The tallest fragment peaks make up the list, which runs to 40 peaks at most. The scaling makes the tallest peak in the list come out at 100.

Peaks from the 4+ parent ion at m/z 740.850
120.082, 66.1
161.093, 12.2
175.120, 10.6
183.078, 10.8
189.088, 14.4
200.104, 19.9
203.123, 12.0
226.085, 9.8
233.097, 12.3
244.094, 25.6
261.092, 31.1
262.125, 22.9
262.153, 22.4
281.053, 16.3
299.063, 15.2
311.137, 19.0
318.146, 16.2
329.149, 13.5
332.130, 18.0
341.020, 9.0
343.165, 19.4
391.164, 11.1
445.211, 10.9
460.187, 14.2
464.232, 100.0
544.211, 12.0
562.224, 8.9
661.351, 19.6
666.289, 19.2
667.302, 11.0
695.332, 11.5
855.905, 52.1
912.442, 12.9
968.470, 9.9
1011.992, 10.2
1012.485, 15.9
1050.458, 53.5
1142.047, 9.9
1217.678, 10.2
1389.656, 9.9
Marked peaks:
mz,ion
120.082,Imm-F
161.093,a2
175.120,y1
189.088,b2
200.104,int(AQ)
226.085,int(NE-H2O)
233.097,int(ME-CO)
244.094,int(NE)
261.092,int(ME)
311.137,int(EAQ-H2O)
318.146,b3-H2O
329.149,int(EAQ)
332.130,int(MEA)
343.165,int(NEV)
391.164,int(FNE)
460.187,int(MEAQ)
464.232,y4
562.224,b5-NH3
666.289,y6
695.332,y14^2
855.905,y17^2
912.442,y18^2
1011.992,y20^2
1050.458,y10
1142.047,y22^2
1389.656,y14
Proposed peptide: TSFNEVMEAQLPSHGGPKPSAESDMGTR, 0.90
PTMs: none
Cleavages seen: 10 of 27
Source protein: Arf-GAP with SH3 domain, ANK repeat and PH domain-containing protein 3 (ASAP3, Q8TDY4)
Residues: 500-527
Organism: Homo sapiens

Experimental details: Sample origin: Homo sapiens. Fragmentation technique: HCD.